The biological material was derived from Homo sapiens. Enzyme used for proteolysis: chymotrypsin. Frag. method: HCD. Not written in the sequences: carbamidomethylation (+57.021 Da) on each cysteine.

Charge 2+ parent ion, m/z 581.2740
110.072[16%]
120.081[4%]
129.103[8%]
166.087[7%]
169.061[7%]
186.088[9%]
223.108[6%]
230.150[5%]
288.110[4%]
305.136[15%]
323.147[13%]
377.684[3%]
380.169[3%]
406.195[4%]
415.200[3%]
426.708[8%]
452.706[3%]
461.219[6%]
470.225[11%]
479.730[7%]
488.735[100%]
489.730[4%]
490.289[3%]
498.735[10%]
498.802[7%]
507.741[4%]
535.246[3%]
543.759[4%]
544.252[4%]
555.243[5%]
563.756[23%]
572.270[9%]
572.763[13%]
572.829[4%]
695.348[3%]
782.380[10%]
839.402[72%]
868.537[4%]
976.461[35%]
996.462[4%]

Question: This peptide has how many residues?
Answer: 11 amino acid residues.

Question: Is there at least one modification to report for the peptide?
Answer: No modification to report.

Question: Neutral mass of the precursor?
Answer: It comes to 1160.533 Da, via (m/z − 1.00728) × 2.

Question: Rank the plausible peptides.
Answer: GQHGSRQTSGF - 0.99

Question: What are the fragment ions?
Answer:
* 110.072 = imm. H
* 120.081 = imm. F
* 166.087 = y1
* 169.061 = b2-NH3
* 186.088 = b2
* 223.108 = y2
* 305.136 = b3-H2O
* 323.147 = b3
* 380.169 = b4
* 426.708 = b8++
* 461.219 = b9-H2O++
* 470.225 = b9++
* 479.730 = y9-H2O++
* 488.735 = y9++
* 489.730 = b10-H2O++
* 498.735 = b10++
* 543.759 = y10-H2O++
* 544.252 = y10-NH3++
* 572.270 = precursor-H2O++
* 572.763 = precursor-NH3++
* 695.348 = y6
* 782.380 = y7
* 839.402 = y8
* 976.461 = y9
* 996.462 = b10

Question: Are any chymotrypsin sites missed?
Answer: It has none.

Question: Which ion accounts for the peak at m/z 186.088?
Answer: m/z 186.088 is labelled b2, which refers to the first 2 residues (GQ), charge 1+.

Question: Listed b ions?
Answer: b2, b3, b4, b8, b9 and b10.

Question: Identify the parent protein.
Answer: Filaggrin-2 (FLG2, Q5D862), residues 632 to 642.